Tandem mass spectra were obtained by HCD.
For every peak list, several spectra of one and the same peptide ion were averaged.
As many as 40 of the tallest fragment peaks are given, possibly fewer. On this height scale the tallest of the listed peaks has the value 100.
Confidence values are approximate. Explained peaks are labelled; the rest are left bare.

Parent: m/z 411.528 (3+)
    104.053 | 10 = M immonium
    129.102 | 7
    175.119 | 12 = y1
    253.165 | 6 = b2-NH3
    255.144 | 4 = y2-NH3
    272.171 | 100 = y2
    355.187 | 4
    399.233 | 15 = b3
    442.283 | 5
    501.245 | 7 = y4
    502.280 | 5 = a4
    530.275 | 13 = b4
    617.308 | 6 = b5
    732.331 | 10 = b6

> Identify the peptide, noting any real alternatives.
#1 IREMSDNDPR	almost certain, 99%

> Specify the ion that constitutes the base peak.
The m/z 272.171 peak is y2, meaning the last 2 residues (PR), charge 1+.

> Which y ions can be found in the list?
y1, y2 and y4.